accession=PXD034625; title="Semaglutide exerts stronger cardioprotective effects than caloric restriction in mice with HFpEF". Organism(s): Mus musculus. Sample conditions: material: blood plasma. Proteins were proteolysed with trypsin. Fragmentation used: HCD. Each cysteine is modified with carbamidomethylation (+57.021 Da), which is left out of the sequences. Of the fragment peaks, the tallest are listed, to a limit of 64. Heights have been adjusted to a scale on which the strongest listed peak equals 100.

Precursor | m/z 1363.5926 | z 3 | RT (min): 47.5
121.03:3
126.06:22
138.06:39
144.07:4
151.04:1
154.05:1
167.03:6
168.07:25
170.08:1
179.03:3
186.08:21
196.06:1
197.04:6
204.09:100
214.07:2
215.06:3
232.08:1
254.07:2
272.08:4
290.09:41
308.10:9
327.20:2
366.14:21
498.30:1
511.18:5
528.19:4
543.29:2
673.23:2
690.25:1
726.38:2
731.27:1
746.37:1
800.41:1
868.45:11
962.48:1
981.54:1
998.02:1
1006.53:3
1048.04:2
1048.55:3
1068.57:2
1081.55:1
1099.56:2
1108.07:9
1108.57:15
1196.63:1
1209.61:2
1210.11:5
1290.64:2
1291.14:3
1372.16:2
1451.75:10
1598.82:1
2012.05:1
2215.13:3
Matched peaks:
498.30 → y4+
868.45 → y8+
981.54 → y9+ +L
1068.57 → y10+ +S
1196.63 → y11+ +Q
1451.75 → y14+ +PSA
726.38 → y14++
1598.82 → y15+ +F
327.20 → b3+ +VNL
543.29 → b5-H2O+
138.06 → HexNAc fragment oxonium
144.07 → HexNAc fragment oxonium
168.07 → HexNAc-2H2O oxonium
186.08 → HexNAc-H2O oxonium
204.09 → HexNAc oxonium
290.09 → NeuGc-H2O oxonium
308.10 → NeuGc oxonium
366.14 → HexHexNAc oxonium
528.19 → Hex2HexNAc oxonium
1006.53 → Y0++
1108.07 → Y1++
1209.61 → Y2++
1290.64 → Y3++
2012.05 → Y0+
2215.13 → Y1+
1108.57 → Y1++ isotope
1210.11 → Y2++ isotope
1291.14 → Y3++ isotope
Best match: VN[Glycan:HexNAc4Hex4NeuGc2]LSFPSAQSLPASDTHLK with an M+2 precursor (90%)
Molecular formula: C167H268N30O87
Monoisotopic mass: 4085.7469 Da
Share of listed intensity explained: 81%
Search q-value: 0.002
Source protein: Pregnancy zone protein (Pzp, Q61838)
Organism: Mus musculus
Measured neutral mass: 4087.756 Da (M+2 peak)
Residues whose order the peaks leave open: V1-L3, P6-A8, P12-D15, T16-K19